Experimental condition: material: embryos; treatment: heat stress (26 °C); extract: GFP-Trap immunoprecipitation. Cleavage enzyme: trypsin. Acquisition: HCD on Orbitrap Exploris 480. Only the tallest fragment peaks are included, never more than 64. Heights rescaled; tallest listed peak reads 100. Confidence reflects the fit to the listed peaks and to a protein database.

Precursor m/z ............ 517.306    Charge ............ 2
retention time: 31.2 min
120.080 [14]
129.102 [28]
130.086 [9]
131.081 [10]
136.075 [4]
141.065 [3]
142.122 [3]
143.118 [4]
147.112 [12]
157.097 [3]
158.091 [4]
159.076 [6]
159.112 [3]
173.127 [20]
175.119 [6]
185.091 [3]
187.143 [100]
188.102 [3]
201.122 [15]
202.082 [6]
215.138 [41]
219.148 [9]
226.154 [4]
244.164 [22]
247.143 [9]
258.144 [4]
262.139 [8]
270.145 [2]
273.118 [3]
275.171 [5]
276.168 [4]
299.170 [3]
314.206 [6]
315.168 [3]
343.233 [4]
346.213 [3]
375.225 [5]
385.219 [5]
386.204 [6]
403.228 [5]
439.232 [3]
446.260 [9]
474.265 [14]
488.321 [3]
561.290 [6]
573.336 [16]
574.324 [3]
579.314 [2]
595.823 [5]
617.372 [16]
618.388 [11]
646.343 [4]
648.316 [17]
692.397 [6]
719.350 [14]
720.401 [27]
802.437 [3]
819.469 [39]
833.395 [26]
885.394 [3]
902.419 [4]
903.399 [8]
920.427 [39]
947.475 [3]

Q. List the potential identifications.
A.
1. TIVFVAQQK, high, 99%

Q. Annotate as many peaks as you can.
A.
F immonium	120.080
y_1-H2O	129.102
y_1-NH3	130.086
y_1	147.112
a_2	187.143
b_2	215.138
internal VF-CO	219.148
internal VF	247.143
y_2-NH3	258.144
y_2	275.171
internal VAQ	299.170
b_3	314.206
internal VFV	346.213
y_3-H2O	385.219
y_3-NH3	386.204
y_3	403.228
y_4	474.265
y_5	573.336
y_6	720.401
y_7-NH3	802.437
y_7	819.469

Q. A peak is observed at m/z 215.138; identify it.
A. Identity of m/z 215.138: b_2 - the first 2 residues (TI), charge 1+.

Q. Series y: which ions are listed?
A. y1, y2, y3, y4, y5, y6 and y7.

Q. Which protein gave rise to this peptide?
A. ATP-dependent RNA helicase glh-3 (glh-3, O01836), residues 566 to 574.